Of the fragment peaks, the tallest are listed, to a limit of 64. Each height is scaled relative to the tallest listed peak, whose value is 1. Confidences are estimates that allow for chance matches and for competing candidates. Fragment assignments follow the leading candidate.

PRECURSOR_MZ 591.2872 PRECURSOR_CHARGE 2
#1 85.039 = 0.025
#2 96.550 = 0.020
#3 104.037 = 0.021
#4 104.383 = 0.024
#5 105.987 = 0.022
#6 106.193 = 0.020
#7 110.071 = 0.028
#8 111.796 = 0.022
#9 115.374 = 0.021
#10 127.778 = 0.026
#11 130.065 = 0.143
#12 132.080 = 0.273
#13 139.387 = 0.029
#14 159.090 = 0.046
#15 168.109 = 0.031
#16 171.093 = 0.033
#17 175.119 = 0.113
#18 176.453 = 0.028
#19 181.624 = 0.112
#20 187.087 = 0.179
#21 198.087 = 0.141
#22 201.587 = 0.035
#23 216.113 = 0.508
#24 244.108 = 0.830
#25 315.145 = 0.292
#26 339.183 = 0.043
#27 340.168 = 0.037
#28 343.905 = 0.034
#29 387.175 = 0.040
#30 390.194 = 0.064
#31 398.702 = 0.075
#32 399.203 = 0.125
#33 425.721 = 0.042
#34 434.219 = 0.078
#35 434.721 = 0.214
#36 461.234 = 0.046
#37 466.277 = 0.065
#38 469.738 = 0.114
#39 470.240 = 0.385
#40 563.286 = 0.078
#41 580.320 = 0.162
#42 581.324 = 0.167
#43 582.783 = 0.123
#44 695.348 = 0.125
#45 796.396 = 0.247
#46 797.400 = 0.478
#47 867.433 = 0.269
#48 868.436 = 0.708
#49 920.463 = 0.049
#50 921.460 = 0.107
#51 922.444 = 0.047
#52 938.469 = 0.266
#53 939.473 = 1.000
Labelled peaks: 159.090 (immonium W), 175.119 (y1), 216.113 (a2), 244.108 (b2), 315.145 (b3), 398.702 (y6^2+), 434.219 (y7^2+), 466.277 (y3), 469.738 (y8^2+), 580.320 (y4), 695.348 (y5), 796.396 (y6), 867.433 (y7), 920.463 (y8-H2O), 938.469 (y8)
Match: GWAATDNKYR (99%)
Formula: C52H76N16O16
Share of listed intensity explained: 39%
Backbone bonds with an ion: 7 of 9
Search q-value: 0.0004
Measured neutral mass: 1180.560 Da
Residues whose order the peaks leave open: G1-W2, K8-Y9

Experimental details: The sample originates from Arabidopsis thaliana. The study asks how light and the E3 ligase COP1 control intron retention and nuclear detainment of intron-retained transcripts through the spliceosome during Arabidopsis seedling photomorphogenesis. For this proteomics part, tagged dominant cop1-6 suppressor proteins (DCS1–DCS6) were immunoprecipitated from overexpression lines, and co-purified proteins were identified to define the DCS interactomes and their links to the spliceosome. Digestion of the proteins employed trypsin. Mass spectrometer Orbitrap Fusion, fragmentation HCD.